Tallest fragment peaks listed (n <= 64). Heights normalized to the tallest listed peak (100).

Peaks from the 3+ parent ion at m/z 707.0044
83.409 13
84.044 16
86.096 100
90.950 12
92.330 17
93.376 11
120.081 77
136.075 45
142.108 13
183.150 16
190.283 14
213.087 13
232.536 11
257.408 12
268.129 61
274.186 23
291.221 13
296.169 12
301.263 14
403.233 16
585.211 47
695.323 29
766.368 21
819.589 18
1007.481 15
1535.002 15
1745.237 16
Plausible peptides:
1. [Acetyl]-AGPLPDEQDFIQAYEEVR | 90%
Modified residues: acetylation on the N-terminus | Theoretical neutral mass: 2117.9906 Da | Precursor error: +0.4 ppm | Explained intensity: 67% | Neutral mass: 2117.991 Da
Peak annotations:
- y2, 274.19
- y3, 403.23
- y5, 695.32
- y6, 766.37
- b3, 268.13
- int. PD, 213.09
- int. PDEQD, 585.21
- imm(E-H2O), 84.04
- imm(L/I), 86.10
- imm(F), 120.08
- imm(Y), 136.08

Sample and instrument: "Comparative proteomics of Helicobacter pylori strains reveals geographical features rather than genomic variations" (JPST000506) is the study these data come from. The sample: organism: Helicobacter pylori. Peptides were generated by digestion with trypsin.